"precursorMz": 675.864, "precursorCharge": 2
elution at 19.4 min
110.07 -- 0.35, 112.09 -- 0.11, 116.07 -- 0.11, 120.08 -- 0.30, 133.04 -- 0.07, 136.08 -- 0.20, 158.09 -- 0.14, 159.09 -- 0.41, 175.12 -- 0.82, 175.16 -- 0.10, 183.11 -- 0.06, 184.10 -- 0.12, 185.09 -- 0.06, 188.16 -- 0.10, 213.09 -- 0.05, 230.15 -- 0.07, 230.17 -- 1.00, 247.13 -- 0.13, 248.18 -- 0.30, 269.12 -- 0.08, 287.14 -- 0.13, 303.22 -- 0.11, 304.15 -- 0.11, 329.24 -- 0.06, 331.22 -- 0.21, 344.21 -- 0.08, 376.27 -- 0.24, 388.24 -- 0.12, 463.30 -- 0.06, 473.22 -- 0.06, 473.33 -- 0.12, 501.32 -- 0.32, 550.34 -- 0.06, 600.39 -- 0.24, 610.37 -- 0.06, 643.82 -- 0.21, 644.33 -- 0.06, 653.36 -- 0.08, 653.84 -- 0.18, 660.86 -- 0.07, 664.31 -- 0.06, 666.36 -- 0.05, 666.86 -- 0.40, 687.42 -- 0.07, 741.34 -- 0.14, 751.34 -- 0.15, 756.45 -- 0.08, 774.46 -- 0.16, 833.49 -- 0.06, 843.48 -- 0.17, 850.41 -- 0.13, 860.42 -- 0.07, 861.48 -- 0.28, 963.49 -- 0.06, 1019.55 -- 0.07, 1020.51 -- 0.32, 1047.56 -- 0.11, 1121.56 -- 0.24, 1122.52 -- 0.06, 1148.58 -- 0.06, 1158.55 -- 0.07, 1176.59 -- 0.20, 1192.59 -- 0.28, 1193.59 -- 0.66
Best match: [TMT6plex]-TGLVSSSWER
Posterior probability: 99%
Modifications: a TMT 6/10/11-plex tag on the N-terminus
Monoisotopic mass: 1349.7142 Da
Bond coverage: 9 of 9
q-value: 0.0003
From protein: DCC-interacting protein 13-alpha (APPL1, A0A8V1ACC0)
Protein positions: 290-299
Measured neutral mass: 1349.713 Da
Stretches of unproven order: none
Peak annotations:
| m/z | ion |
|---|---|
| 175.12 | y1 |
| 664.31 | y5 |
| 751.34 | y6 |
| 850.41 | y7 |
| 963.49 | y8 |
| 1020.51 | y9 |
| 331.22 | b1 |
| 388.24 | b2 |
| 501.32 | b3 |
| 600.39 | b4 |
| 687.42 | b5 |
| 774.46 | b6 |
| 861.48 | b7 |
| 1047.56 | b8 |
| 158.09 | y1-NH3 |
| 287.14 | y2-NH3 |
| 473.22 | y3-NH3 |
| 756.45 | b6-H2O |
| 843.48 | b7-H2O |
| 303.22 | a1 |
| 473.33 | a3 |
| 833.49 | a7 |
| 666.86 | p-H2O^2+ |
| 112.09 | immonium R-NH3 |
| 159.09 | immonium W |
| 230.17 | whole tag |

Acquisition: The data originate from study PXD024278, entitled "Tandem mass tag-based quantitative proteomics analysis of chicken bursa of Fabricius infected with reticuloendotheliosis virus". Sample: Gallus gallus. The sample: strain: specific-pathogen-free chicken; material: bursa of Fabricius; fraction: 5. Proteins were digested with trypsin. Instrument used: Q Exactive Plus. Fragmentation used: HCD.